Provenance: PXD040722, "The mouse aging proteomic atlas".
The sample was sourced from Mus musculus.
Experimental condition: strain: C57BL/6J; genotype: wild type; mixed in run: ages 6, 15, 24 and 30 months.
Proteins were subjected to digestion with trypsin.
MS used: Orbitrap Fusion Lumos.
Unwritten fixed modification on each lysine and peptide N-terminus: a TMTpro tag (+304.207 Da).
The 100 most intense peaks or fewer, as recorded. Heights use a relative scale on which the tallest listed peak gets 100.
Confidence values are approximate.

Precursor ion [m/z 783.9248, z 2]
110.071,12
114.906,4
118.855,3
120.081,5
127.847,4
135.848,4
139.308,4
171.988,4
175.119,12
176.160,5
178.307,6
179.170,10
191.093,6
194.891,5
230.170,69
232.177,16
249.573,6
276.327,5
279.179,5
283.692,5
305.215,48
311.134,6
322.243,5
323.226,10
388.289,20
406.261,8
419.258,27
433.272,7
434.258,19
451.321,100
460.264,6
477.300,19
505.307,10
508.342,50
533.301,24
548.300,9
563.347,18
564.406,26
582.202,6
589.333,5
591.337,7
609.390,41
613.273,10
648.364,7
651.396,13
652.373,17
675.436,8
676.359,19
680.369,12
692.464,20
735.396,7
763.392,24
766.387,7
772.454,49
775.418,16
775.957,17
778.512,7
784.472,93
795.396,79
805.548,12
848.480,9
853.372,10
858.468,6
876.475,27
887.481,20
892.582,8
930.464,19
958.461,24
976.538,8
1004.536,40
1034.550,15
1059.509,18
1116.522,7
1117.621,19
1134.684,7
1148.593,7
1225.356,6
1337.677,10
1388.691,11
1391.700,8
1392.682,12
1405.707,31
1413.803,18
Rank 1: NNFDYTGK - confident
Modifications: only the fixed ones
Elemental formula: C58[13C]14H109N13[15N]4O21
Calculated mass: 1565.8335 Da
Error: +1.0 ppm
Bonds covered: 7 of 7
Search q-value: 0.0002
Protein: Dedicator of cytokinesis protein 9 (Dock9, Q8BIK4)
Taxon: Mus musculus
Observed mass: 1565.835 Da
Order not fixed by the main ion series: none
Peaks accounted for: 120.08 [imm. F]; 305.22 [cleaved tag]; 419.26 [b1]; 451.32 [y1]; 505.31 [a2]; 508.34 [y2]; 533.30 [b2]; 609.39 [y3]; 652.37 [a3]; 680.37 [b3]; 772.45 [y4]; 775.42 [parent-NH3++]; 795.40 [b4]; 887.48 [y5]; 930.46 [a5]; 958.46 [b5]; 1034.55 [y6]; 1059.51 [b6]; 1116.52 [b7]; 1148.59 [y7]